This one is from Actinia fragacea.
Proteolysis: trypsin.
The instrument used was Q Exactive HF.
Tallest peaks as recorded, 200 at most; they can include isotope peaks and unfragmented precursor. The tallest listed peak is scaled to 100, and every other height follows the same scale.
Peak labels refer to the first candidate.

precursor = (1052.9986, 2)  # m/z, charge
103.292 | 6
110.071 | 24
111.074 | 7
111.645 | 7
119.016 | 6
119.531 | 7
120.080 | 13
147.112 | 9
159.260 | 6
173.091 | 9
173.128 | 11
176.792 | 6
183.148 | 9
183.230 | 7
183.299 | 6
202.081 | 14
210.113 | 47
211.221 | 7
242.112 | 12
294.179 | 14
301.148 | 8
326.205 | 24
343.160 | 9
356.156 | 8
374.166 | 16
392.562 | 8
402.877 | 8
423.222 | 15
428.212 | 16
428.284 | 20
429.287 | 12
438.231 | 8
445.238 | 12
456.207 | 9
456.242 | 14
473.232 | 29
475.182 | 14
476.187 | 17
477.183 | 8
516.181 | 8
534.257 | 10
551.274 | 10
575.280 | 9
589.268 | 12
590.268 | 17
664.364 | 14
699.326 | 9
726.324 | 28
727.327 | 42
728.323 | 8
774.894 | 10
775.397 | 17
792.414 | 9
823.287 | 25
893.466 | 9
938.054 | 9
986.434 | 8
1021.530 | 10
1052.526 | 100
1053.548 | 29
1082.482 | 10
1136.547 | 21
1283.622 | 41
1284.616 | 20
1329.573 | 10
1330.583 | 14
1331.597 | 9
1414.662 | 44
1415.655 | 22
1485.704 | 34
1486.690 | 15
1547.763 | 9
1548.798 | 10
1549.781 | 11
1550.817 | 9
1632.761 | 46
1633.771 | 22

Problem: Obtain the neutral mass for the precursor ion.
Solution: First m/z − 1.00728, then × 2: 2103.983 Da.

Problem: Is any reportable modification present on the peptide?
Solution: Negative.

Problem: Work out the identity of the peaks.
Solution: 1632.761: y13; 1414.662: y11; 1283.622: y10; 1485.704: y12; 473.232: b5; 1415.655: y11 isotope; 1633.771: y13 isotope; 1136.547: y9; 1284.616: y10 isotope; 775.397: y6-NH3; 374.166: b4; 423.222: y3; 664.364: y5; 294.179: y2; 202.081: internal-SN; 120.080: immonium F; 445.238: a5; 242.112: b3-H2O; 1021.530: y8; 551.274: y4; 534.257: y4-NH3; 893.466: y7; 792.414: y6; 456.207: b5-NH3; 699.326: y11-NH3++; 147.112: y1; 173.091: b2; 301.148: internal-SNV; 356.156: b4-H2O

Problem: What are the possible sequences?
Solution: ATSNVFAMFDQTQIQEFK
Confidence: highly likely, 90%
Also possible: none found

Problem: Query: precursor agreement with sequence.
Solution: Expected m/z 1053.0040; deviation -5.2 ppm.

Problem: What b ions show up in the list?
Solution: b2, b4 and b5.

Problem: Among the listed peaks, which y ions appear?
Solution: y1, y2, y3, y4, y5, y6, y7, y8, y9, y10, y11, y12 and y13.